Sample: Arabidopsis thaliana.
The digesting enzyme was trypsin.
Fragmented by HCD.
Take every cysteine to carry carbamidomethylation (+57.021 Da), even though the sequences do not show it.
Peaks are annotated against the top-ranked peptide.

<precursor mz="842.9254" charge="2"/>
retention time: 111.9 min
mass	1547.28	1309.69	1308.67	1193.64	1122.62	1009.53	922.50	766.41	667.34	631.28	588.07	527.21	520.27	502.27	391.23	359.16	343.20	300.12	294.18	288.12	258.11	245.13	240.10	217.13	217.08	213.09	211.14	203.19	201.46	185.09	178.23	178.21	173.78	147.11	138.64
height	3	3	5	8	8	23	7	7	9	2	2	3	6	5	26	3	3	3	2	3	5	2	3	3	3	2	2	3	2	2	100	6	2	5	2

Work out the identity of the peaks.
147.11: y1
294.18: y2
391.23: y3
520.27: y4
667.34: y5
766.41: y6
922.50: y8
1009.53: y9
1122.62: y10
1193.64: y11
1308.67: y12
502.27: y4-18
258.11: b3-18
359.16: b4-18
217.08: int TD
217.13: int PF-28
245.13: int PF
288.12: int TDA

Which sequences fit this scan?
SSTTDALSGVVFEPFK
Assignment confidence: 0.99
Not ruled out: none